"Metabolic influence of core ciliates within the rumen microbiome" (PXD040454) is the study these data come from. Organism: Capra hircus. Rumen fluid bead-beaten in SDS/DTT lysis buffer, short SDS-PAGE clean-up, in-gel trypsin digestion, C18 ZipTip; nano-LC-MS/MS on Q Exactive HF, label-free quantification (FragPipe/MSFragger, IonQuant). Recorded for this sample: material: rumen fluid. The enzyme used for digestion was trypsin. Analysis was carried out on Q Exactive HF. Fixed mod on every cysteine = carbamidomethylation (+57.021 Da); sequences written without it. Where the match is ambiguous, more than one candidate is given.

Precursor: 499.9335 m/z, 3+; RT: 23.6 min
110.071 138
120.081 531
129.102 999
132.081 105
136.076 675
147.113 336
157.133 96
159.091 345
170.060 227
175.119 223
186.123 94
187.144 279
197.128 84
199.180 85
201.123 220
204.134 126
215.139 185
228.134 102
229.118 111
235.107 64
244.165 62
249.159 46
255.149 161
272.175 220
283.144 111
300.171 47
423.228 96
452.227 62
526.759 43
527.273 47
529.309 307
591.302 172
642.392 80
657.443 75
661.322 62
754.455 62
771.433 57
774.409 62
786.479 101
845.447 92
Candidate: WLQGNQELPREK (90%)
Chemical formula: C66H104N20O20
Precursor error: +3.4 ppm
Bonds covered: 5 of 11
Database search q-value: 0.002
Protein's organism: Capra hircus
Matched peaks:
mz,ion
129.102,y1-H2O
147.113,y1
159.091,imm. W
272.175,a2
300.171,b2
527.273,y9-NH3 2+
529.309,y4
591.302,y10-NH3 2+
642.392,y5
771.433,y6